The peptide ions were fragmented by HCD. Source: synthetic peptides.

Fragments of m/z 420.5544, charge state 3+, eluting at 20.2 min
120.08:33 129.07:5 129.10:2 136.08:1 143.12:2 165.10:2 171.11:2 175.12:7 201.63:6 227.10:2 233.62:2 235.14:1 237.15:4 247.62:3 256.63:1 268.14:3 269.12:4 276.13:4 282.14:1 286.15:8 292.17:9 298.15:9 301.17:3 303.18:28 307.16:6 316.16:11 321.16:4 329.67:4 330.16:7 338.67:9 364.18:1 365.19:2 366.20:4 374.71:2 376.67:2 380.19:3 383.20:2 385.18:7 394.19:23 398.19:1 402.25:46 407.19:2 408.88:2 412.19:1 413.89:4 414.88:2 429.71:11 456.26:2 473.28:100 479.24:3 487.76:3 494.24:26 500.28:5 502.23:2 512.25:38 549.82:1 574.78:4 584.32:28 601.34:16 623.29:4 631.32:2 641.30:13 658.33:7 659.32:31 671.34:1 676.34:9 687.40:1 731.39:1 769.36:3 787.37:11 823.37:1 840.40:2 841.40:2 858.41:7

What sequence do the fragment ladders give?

The precursor at m/z 420.5544, charge 3+, has a neutral mass of 1258.641 Da.

y ions: C-terminus first, starting mass water plus a proton (19.018):
y1 175.12: +156.10 = R
y2 303.18: +128.06 = Q
y3 402.25: +99.07 = V
y4 473.28: +71.03 = A
y5 601.34: +128.06 = Q
Taking the last y ion from MH+ leaves 658.31 = an unread stretch

The b ions, taken from the N-terminus, build up from a proton (1.007):
b2 286.15: +285.14 = tentatively E + R, or V + W, order unknown
b3 383.20: +97.05 = P
b4 512.25: +129.05 = E
b5 659.32: +147.07 = F
b6 787.37: +128.05 = Q
b7 858.41: +71.04 = A
What remains between the final b ion and the whole peptide (MH+, less water)? 383.23 = an unread stretch

Result: [285.14]PEFQAVQR, incomplete where a mass is shown.

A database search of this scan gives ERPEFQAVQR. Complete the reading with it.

Gap 285.14 -> ER (285.144)
Whole peptide: calculated 1258.642 Da, measured 1258.641.

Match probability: 99%
Peak identities:
ion	m/z
y4	473.28
y3	402.25
b4	512.25
imm. F	120.08
b5	659.32
y5-NH3	584.32
y2	303.18
b4-H2O	494.24
b6++	394.19
y5	601.34
b5-H2O	641.30
b7++	429.71
b6	787.37
b2	286.15
b5++	330.16
b7	858.41
b6-H2O++	385.18
y1	175.12
y3++	201.63
internal-FQ	276.13
b2-NH3	269.12
y4++	237.15
y6-NH3++	366.20
b5-H2O++	321.16
y5++	301.17
b4-H2O++	247.62
b8++	479.24
b6-H2O	769.36
b2-H2O	268.14
y8++	487.76
a5	631.32
internal-PE	227.10
precursor-NH3+++	414.88
y6++	374.71
b3	383.20
b7-H2O isotope	841.40
internal-AV-CO	143.12
b7-H2O	840.40
y4-NH3	456.26
b3-H2O	365.19
internal-AV	171.11
b4++	256.63
y6-NH3	731.39